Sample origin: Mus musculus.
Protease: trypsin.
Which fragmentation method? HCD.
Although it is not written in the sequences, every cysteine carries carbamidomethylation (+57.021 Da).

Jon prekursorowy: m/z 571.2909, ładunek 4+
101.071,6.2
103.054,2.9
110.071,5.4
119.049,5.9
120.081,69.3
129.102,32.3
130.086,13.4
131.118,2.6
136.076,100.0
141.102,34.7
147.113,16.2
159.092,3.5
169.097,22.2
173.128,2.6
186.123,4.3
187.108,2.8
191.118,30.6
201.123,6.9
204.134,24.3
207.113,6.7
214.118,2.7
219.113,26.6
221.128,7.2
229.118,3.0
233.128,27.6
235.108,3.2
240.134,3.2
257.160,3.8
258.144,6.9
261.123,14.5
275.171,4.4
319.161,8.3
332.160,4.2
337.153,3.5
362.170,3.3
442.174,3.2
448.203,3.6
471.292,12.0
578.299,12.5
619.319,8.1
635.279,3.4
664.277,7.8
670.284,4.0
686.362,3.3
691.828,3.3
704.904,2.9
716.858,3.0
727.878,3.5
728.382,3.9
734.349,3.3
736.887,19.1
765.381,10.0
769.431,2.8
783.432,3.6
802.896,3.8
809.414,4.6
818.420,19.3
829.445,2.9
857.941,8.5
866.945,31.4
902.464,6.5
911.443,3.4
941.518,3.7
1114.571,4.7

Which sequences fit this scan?
FAYPAPYTTRPPKKSEEDGK
Probability: 99%

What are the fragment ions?
y1 (147.113); y2 (204.134); y3 (319.161); y4 (448.203); y6 (664.277); y10 (1114.571); y12²⁺ (686.362); y13²⁺ (736.887); y14²⁺ (818.420); y15²⁺ (866.945); y15³⁺ (578.299); y16²⁺ (902.464); b2 (219.113); y1-H2O (129.102); y1-NH3 (130.086); y2-H2O (186.123); y2-NH3 (187.108); y13-H2O²⁺ (727.878); y14-H2O²⁺ (809.414); y15-H2O²⁺ (857.941); a2 (191.118); internal-PA-CO (141.102); internal-PA (169.097); internal-AY-CO (207.113); internal-YP-CO (233.128); internal-AY (235.108); internal-YP (261.123); internal-AYP (332.160); internal-PYT (362.170); internal-PYTTR (619.319); F immonium (120.081); Y immonium (136.076); y13-H2O²⁺+i (728.382)

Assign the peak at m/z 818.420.
m/z 818.420 is labelled y14²⁺, which refers to the last 14 residues (YTTRPPKKSEEDGK), charge 2+.

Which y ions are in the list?
y1, y2, y3, y4, y6, y10, y12, y13, y14, y15 and y16.

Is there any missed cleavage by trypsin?
The number of missed sites is 2: after K13 and K14.